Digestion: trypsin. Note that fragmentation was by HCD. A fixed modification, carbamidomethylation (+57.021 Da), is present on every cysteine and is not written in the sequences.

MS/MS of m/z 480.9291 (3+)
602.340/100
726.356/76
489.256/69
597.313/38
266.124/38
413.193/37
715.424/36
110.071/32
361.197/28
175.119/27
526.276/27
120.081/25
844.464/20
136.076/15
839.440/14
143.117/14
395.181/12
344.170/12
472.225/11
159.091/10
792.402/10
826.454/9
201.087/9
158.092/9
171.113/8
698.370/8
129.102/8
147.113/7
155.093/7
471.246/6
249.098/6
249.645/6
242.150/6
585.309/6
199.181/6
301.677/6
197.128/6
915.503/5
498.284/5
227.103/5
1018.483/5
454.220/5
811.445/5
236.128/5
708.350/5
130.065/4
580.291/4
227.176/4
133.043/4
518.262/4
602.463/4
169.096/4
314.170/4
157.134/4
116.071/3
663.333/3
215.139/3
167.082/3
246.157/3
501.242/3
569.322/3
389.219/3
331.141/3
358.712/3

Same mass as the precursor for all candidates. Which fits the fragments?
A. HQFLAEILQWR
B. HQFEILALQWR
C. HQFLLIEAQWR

(A)
A count of matched b and y ions gives 14 for A, 8 for B and 7 for C.

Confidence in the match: firm, 99%
Interpreted peaks: 175.12 -> y1 | 361.20 -> y2 | 489.26 -> y3 | 602.34 -> y4 | 301.68 -> y4^2+ | 715.42 -> y5 | 844.46 -> y6 | 915.50 -> y7 | 266.12 -> b2 | 413.19 -> b3 | 526.28 -> b4 | 597.31 -> b5 | 726.36 -> b6 | 839.44 -> b7 | 158.09 -> y1-17 | 344.17 -> y2-17 | 471.25 -> y3-18 | 472.23 -> y3-17 | 585.31 -> y4-17 | 826.45 -> y6-18 | 249.10 -> b2-17 | 395.18 -> b3-18 | 580.29 -> b5-17 | 708.35 -> b6-18 | 498.28 -> a4 | 569.32 -> a5 | 811.45 -> a7 | 199.18 -> internal IL-28 | 201.09 -> internal AE | 227.18 -> internal IL | 242.15 -> internal LQ | 314.17 -> internal LAE | 389.22 -> internal QFL | 110.07 -> H immonium | 120.08 -> F immonium | 159.09 -> W immonium